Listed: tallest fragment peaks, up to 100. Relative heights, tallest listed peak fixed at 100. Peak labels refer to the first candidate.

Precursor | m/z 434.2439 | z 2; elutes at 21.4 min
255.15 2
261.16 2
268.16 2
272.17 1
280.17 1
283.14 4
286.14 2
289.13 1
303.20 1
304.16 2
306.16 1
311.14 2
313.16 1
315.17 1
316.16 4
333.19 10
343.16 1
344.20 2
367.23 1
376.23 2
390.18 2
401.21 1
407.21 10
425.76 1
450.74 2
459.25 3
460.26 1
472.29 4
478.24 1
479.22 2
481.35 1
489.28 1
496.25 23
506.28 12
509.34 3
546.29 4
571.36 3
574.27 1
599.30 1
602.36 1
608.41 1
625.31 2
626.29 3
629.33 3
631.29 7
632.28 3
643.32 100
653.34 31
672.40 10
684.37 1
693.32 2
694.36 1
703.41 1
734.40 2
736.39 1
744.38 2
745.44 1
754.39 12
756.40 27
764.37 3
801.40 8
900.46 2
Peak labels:
- y2, 306.16
- y3, 407.21
- y4, 506.28
- y5, 653.34
- y6, 754.39
- y2-NH3, 289.13
- y3-NH3, 390.18
- y6-H2O, 736.39
- b3-H2O, 344.20
Candidate: LTFVTMR
How sure: strong
Lower-ranked matches: none in contention
Modifications: none
Monoisotopic mass: 866.4684 Da
Precursor mass error: +5.6 ppm
Explained intensity: 21%
Backbone bonds with an ion: 5 of 6
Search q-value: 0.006
Probable second peptide in the scan: LVGEVGLGDFHR, 3+, precursor 433.57. Ions: y3 459.25, y4 574.27, y5 631.29, y7 801.40, y8 900.46

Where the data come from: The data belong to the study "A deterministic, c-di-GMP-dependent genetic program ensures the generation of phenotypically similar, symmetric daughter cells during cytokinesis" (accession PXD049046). In terms of species, the sample is from Myxococcus xanthus. The sample: material: cells; treatment: biotin 100 µM and cephalexin 35 µg/ml; time: 4 h; medium: 1% CTT liquid medium; extract: streptavidin enrichment of biotinylated proteins, on-bead tryptic digest. Peptides were generated by digestion with trypsin. Data were collected with HCD fragmentation on Orbitrap Exploris 480.